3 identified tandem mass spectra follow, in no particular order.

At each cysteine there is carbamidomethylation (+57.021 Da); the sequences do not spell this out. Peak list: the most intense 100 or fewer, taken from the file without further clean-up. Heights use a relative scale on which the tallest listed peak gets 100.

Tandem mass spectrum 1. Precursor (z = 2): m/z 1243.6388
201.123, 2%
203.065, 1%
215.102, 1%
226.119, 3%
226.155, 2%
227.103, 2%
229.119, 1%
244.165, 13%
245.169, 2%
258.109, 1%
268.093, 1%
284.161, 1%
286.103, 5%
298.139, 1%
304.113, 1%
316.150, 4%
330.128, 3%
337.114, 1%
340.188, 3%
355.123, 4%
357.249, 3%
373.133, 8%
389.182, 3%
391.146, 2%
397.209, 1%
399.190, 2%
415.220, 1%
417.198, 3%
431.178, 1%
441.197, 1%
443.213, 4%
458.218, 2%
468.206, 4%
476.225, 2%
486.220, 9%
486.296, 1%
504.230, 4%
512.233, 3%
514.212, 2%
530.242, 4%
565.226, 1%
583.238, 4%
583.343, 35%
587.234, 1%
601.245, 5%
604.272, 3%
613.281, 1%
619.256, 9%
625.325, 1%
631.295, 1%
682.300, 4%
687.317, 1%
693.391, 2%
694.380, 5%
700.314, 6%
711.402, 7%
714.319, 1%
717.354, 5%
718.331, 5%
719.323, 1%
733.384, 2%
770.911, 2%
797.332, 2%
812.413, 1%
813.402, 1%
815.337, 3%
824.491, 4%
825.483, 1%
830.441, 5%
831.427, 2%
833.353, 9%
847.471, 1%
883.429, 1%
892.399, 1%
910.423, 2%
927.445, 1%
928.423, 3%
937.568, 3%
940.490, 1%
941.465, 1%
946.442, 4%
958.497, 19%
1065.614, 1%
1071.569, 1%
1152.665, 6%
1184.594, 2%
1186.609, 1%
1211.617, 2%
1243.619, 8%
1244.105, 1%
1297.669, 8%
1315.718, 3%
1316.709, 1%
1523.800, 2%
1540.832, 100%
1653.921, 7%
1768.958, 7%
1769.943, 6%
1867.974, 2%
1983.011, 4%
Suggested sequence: DSTSLDVDIPQYSQLLQPELPK - confident, 99%
Fragment ions:
ion	m/z
y2 +PK	244.165
y3 +L	357.249
y4 +E	486.296
y5 +P	583.343
y6 +Q	711.402
y7 +L	824.491
y8 +L	937.568
y9 +Q	1065.614
y10 +S	1152.665
y11 +Y	1315.718
y13 +PQ	1540.832
y13^2	770.911
y14 +I	1653.921
y15 +D	1768.958
y17 +DV	1983.011
b2 +DS	203.065
b3 +T	304.113
b4 +S	391.146
b5 +L	504.230
b6 +D	619.256
b7 +V	718.331
b8 +D	833.353
b9 +I	946.442
y2-H2O	226.155
y6-H2O	693.391
y6-NH3	694.380
y13-NH3	1523.800
b3-H2O	286.103
b4-H2O	373.133
b5-H2O	486.220
b6-H2O	601.245
b7-H2O	700.314
b8-H2O	815.337
b9-H2O	928.423
internal SL	201.123
internal DV	215.102
internal PQ	226.119
internal PE	227.103
internal LD	229.119
internal SLD-H2O	298.139
internal SLD	316.150
internal DVD	330.128
internal PEL	340.188
internal PQY	389.182
internal SLDV	415.220
internal TSLD	417.198
internal LDVD	443.213
internal PQYSQ	604.272
internal PQYSQL	717.354
y2 13C	245.169

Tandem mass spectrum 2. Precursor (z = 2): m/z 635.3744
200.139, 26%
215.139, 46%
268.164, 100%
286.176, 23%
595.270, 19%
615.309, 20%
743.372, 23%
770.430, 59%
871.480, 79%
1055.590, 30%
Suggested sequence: LTAITGPENILK - fairly confident, 90%
Fragment ions:
ion	m/z
y7	770.430
y8 +T	871.480
y10 +AI	1055.590
b2 +LT	215.139
b3 +A	286.176
b3-H2O	268.164

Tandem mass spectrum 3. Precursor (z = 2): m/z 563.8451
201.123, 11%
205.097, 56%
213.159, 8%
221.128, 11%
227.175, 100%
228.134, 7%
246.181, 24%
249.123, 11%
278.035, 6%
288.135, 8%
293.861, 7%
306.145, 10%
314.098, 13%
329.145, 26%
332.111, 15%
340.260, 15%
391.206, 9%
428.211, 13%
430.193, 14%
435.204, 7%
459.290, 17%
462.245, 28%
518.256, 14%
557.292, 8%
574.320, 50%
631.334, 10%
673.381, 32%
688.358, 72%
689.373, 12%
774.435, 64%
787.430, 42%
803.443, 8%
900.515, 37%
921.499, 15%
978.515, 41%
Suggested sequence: LLLVGLGNAEK - confident, 99%
Fragment ions:
ion	m/z
y5	518.256
y6 +L	631.334
y7 +G	688.358
y8 +V	787.430
y9 +L	900.515
b2 +LL	227.175
b3 +L	340.260
internal GLG	228.134

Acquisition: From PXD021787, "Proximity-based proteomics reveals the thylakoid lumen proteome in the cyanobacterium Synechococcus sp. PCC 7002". Species in the dataset: Synechococcus sp. and Picosynechococcus sp. PCC 7002. APEX2 proximity labelling was used to map the thylakoid lumen proteome of the cyanobacterium Synechococcus sp. PCC 7002. Biotinylated proteins from cells expressing lumen-targeted PsbU-APEX2 were compared with those from cells expressing cytoplasmic GFP-APEX2 (two independent samples each) by label-free proteomics. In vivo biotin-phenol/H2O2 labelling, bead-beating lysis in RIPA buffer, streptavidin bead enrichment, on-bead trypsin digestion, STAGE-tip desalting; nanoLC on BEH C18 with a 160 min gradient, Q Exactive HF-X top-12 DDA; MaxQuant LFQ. Peptides were generated by digestion with trypsin. MS used: Q Exactive HF-X. Fragments with a clear isotope pattern were recalculated as singly charged ions.